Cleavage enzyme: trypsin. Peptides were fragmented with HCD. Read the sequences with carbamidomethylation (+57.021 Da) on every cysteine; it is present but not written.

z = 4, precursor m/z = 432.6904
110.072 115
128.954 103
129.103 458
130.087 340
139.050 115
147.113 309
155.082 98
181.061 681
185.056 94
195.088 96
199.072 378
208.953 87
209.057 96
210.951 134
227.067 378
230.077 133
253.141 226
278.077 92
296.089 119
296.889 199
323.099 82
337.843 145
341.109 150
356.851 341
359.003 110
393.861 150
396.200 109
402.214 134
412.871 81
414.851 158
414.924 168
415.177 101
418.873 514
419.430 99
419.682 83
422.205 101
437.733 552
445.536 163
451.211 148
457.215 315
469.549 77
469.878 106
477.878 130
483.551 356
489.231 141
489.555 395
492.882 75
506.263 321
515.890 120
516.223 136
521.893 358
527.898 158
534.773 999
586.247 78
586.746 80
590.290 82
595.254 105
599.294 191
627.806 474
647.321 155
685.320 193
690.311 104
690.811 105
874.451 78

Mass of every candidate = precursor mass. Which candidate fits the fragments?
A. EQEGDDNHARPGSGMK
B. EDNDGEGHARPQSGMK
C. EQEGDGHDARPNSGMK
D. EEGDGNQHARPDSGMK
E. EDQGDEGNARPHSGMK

B. In terms of matched b and y ions, the counts are 3 for A, 15 for B, 2 for C, 2 for D and 2 for E.

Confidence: 99%
Peak annotations: 110.07 (imm. H), 129.10 (y1-H2O), 130.09 (y1-NH3), 147.11 (y1), 195.09 (int(GH)), 227.07 (b2-H2O), 230.08 (int(DN)), 337.84 (y9^3+), 341.11 (b3-H2O), 356.85 (y10^3+), 402.21 (y7^2+), 418.87 (y12^3+), 422.21 (y4), 437.73 (y8^2+), 457.22 (y13^3+), 506.26 (y9^2+), 534.77 (y10^2+), 590.29 (y11-H2O^2+), 599.29 (y11^2+), 627.81 (y12^2+), 647.32 (y6), 685.32 (y13^2+), 874.45 (y8)